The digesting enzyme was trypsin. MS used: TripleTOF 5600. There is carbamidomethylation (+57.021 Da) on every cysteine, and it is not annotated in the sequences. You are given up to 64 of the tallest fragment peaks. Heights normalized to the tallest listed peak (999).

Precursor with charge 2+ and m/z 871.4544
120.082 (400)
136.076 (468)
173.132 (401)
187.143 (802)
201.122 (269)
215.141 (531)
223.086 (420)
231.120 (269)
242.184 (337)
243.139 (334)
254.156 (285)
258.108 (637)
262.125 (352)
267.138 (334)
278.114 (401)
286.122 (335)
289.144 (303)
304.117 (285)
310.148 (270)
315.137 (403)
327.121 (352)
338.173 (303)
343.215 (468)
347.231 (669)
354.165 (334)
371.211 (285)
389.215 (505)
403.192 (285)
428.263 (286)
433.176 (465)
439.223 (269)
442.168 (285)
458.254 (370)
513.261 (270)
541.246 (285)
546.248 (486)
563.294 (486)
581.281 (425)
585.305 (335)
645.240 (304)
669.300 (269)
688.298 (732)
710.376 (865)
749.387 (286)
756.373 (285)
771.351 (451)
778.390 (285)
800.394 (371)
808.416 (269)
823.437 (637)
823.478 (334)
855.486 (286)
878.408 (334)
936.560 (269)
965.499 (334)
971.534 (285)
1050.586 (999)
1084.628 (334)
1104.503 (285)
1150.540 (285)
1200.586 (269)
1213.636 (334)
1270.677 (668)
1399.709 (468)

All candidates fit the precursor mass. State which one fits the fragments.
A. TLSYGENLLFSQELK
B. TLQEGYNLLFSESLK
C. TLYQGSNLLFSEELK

Option B: TLQEGYNLLFSESLK. Matched ions (b and y): 1 for A, 8 for B and 1 for C.

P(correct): 0.99
Marked peaks: y9 = 1050.586, y6 = 710.376, a2 = 187.143, y3 = 347.231, y11 = 1270.677, b2 = 215.141, y5 = 563.294, Y immonium = 136.076, y12 = 1399.709, F immonium = 120.082, y4-H2O = 458.254, y10 = 1213.636, int. SES = 304.117